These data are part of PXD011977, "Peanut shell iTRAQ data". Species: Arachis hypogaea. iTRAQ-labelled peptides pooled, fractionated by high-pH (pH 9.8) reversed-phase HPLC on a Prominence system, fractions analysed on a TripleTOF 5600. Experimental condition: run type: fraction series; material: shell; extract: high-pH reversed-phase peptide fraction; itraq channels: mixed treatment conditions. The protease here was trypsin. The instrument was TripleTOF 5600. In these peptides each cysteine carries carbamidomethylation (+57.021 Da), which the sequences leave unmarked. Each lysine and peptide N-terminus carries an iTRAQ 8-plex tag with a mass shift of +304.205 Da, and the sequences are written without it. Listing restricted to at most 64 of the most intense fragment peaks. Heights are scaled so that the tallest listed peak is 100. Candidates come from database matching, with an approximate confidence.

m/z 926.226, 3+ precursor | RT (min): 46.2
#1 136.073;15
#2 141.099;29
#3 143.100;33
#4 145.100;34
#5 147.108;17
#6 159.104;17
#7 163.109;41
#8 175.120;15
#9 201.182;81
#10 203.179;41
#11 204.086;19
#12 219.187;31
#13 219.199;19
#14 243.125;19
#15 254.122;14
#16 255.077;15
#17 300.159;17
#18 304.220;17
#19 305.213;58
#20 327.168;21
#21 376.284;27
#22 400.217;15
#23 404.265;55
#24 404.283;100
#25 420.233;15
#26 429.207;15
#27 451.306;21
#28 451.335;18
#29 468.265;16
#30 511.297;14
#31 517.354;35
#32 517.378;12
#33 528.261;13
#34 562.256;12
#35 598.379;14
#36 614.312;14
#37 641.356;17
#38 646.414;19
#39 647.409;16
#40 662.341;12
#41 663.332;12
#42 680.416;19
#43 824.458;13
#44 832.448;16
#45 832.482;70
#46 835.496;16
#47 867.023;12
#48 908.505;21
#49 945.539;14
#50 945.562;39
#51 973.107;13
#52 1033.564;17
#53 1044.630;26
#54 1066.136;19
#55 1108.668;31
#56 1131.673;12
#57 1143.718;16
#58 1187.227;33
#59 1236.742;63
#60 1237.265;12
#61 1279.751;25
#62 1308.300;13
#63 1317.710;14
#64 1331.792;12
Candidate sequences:
  VLEADIVVVGVGGRPQTALFK: 0.90
Modified residues: only the fixed ones
Formula: C113[13C]14H214N32[15N]2O34
Theoretical neutral mass: 2775.6472 Da
Matched intensity: 32%
Bond coverage: 9 of 20
Source protein: monodehydroascorbate reductase (NADH) (Ahy_A02g005596, A0A445E7N6)
Organism: Arachis hypogaea
Precursor neutral mass: 2775.656 Da
Order not fixed by the main ion series: A4-D5, V9-R14, P15-L19, F20-K21
Fragment assignments:
598.38: y2
1108.67: y7
867.02: y14(2+)
973.11: y16(2+)
1066.14: y18(2+)
404.28: b1
517.38: b2
646.41: b3
832.48: b5
945.56: b6
1044.63: b7
1143.72: b8
376.28: a1
300.16: int ADI
327.17: int PQT
305.21: whole tag